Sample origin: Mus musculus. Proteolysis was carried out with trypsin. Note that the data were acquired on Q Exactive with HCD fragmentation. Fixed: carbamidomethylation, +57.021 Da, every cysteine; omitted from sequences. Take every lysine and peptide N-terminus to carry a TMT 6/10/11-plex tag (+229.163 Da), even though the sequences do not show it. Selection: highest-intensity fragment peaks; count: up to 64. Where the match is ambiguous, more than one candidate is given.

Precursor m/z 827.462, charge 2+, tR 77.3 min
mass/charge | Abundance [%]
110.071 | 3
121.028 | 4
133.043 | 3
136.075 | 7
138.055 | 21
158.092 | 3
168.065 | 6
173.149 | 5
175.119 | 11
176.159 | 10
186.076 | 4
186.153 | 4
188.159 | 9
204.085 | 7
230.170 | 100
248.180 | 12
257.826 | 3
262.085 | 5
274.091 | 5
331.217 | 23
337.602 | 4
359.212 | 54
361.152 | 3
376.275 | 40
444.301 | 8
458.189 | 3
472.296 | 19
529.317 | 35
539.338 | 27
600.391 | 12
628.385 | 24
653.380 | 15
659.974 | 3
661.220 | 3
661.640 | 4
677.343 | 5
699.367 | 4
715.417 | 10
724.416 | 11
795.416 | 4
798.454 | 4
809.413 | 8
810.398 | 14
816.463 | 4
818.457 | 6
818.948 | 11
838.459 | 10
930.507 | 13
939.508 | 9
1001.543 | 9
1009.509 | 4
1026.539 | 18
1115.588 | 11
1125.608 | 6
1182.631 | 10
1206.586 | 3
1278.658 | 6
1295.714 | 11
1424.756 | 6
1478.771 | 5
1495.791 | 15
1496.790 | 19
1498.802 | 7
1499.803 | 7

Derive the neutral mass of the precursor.
The value is 1652.909 Da, the product of (m/z − 1.00728) and 2.

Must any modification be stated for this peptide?
No, none to report.

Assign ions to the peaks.
  230.170 cleaved tag
  359.212 b(1)
  376.275 y(1)
  529.317 b(3)
  539.338 y(2)
  628.385 b(4)
  331.217 a(1)
  472.296 b(2)
  1026.539 y(7)
  653.380 y(3)
  930.507 b(7)
  600.391 a(4)
  1295.714 y(10)
  724.416 y(4)
  818.948 prec-NH3^2
  1115.588 b(9)
  1182.631 y(9)
  715.417 b(5)
  838.459 y(5)
  939.508 y(6)
  1001.543 b(8)
  444.301 a(2)
  136.075 imm Y
  818.457 prec-H2O^2
  1278.658 b(10)
  1125.608 y(8)
  798.454 b(6)-H2O
  816.463 b(6)
  1009.509 y(7)-NH3

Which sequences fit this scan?
ELGVSTNANYK (confidence 99%)

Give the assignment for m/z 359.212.
The ion b(1) gives the peak at m/z 359.212; it corresponds to the first residue (E), charge 1+.

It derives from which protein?
Ubiquitin-like domain-containing CTD phosphatase 1 (Ublcp1, Q8BGR9), residues 196 to 206.

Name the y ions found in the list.
y1, y2, y3, y4, y5, y6, y7, y8, y9 and y10.